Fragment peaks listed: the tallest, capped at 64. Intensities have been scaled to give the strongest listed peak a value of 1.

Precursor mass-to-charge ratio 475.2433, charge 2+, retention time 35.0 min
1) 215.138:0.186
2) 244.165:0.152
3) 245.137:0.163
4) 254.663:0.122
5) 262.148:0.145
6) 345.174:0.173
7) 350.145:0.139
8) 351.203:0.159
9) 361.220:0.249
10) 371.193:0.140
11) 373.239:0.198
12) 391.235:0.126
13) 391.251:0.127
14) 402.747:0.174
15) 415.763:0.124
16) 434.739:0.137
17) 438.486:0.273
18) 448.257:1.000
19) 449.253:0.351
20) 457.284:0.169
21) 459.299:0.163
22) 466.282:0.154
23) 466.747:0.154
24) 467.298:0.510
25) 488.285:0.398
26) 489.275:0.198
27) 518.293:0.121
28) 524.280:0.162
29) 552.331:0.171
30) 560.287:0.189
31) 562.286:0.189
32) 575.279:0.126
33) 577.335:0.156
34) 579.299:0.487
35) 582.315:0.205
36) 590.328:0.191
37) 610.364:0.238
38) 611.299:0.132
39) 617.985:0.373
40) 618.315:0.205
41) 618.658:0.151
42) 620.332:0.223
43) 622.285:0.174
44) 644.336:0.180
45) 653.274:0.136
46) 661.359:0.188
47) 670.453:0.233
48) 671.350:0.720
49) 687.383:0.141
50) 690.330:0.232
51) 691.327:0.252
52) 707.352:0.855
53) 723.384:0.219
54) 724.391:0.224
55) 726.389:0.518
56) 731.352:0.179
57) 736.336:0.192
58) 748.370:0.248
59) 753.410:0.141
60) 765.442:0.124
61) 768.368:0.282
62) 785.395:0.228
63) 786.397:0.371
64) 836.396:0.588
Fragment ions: y3 +GFK 351.20, y4 +P 448.26, y5 +M 579.30, y6 +Q 707.35, y7 +E 836.40, b3 +LEQ 371.19, y6-NH3 690.33, a2 215.14
Likeliest peptide: LEQMPGFK (0.99)
Mods: none
Elemental formula: C43H68N10O12S
Calculated mass: 948.4739 Da
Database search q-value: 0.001

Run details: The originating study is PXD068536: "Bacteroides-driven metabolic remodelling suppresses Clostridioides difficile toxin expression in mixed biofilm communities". Organism: Phocaeicola dorei CL02T00C15. The study asks how Bacteroides species change Clostridioides difficile toxin expression in mixed biofilms. Proteomics compares Phocaeicola (Bacteroides) dorei biofilms grown alone with biofilms co-cultured with C. difficile, three biological replicates each. Conditions of this sample: strain: CL02T00C15; medium: SAB+ broth. Digestion was done with trypsin. The peptides were measured on timsTOF Pro.